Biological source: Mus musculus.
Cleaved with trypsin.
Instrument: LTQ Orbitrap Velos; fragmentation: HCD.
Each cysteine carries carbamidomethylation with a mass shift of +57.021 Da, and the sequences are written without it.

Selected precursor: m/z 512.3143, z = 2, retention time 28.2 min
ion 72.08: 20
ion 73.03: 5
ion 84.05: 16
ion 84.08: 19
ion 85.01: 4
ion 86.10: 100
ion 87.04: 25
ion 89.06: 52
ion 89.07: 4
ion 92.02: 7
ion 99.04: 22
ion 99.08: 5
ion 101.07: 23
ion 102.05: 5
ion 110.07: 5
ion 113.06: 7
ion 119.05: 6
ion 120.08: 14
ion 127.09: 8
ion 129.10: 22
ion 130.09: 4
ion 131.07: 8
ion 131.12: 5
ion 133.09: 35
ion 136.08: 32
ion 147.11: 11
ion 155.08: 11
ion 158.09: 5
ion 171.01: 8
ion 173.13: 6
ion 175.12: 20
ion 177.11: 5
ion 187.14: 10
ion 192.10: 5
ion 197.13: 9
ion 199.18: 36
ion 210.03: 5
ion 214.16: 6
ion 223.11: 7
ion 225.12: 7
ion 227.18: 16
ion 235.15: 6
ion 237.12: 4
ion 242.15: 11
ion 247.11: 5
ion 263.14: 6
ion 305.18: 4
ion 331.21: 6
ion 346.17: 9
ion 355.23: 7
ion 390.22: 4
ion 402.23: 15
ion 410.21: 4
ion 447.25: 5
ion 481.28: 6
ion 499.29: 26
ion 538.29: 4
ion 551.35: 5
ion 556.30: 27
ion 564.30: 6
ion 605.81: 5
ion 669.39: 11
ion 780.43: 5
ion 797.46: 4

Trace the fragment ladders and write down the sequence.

Precursor: m/z 512.3143; charge: 2+; neutral mass: 1022.614 Da.

The y ladder begins at 19.018 (water plus a proton) and is read from the C-terminus:
y1 147.11: +128.09 = K
y3 305.18: +158.07 = a gap that could be A + S, or G + T
y4 402.23: +97.05 = P
y5 499.29: +97.06 = P
y6 556.30: +57.01 = G
y7 669.39: +113.09 = L/I
y8 797.46: +128.07 = Q
Intact peptide (MH+) less the final y ion: 226.16 = a mass that would fit L/I + L/I

b ions read from the N-terminal end; the starting point is a proton (1.007):
b2 227.18: +226.17 = a mass that would fit L/I + L/I
b3 355.23: +128.05 = Q

These singly charged ions give only part of the sequence: [226.17]QLGPP[158.07]K. Leu and Ile weigh the same, so both are written L.

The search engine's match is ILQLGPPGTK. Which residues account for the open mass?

IL accounts for the 226.17 gap (calc. 226.168).
GT accounts for the 158.07 gap (calc. 158.069).
Its calculated mass is 1022.612 Da, and the precursor gives 1022.614.

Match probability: 0.99
Interpreted peaks: 86.10 imm L/I; 199.18 a2; 556.30 y6; 499.29 y5; 101.07 imm Q; 129.10 y1-H2O; 84.08 imm K-NH3; 227.18 b2; 84.05 imm Q-NH3; 402.23 y4; 147.11 y1; 669.39 y7; 355.23 b3; 481.28 y5-H2O; 780.43 y8-NH3; 538.29 y6-H2O; 305.18 y3; 797.46 y8; 130.09 y1-NH3; 390.22 y8-H2O++